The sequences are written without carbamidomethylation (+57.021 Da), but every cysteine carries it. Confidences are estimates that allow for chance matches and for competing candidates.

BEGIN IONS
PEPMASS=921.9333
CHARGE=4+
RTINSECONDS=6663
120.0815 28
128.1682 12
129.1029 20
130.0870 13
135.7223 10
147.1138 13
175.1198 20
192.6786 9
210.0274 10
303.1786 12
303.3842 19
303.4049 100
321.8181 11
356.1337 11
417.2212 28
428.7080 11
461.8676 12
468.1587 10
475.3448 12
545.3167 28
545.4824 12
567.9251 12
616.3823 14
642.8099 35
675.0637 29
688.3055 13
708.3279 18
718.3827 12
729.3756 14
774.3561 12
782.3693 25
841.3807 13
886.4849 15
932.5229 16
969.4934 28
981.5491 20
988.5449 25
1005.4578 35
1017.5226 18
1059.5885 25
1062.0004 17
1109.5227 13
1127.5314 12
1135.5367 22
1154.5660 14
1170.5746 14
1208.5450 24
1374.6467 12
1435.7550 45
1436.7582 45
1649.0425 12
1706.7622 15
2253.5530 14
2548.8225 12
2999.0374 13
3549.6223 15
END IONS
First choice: YRGHLDNISNNMFIGATNYENNEMNNIKNQR
Certainty: 0.90
Mods: none; Calculated monoisotopic mass: 3683.6958 Da; Error: +2.3 ppm; Matched intensity: 31%; Bonds covered: 14 of 30; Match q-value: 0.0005; Protein: Aconitate hydratase, mitochondrial (mAcon1, Q9VIE8); Protein's organism: Drosophila melanogaster; Observed mass: 3683.704 Da
Fragment matches: 1005.4578 -> y17++ | 642.8099 -> b11++ | 417.2212 -> y3 | 545.3167 -> y4 | 969.4934 -> b8 | 120.0815 -> imm F | 1135.5367 -> y19++ | 175.1198 -> y1 | 1017.5226 -> y8 | 708.3279 -> b12++ | 1062.0004 -> y18++ | 886.4849 -> y7 | 1170.5746 -> b10 | 1374.6467 -> y11 | 303.1786 -> y2 | 428.7080 -> b7++

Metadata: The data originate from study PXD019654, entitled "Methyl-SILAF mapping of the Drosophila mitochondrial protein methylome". Biological source: Drosophila melanogaster. Digestion of the proteins employed trypsin. Tandem mass spectra were obtained by HCD.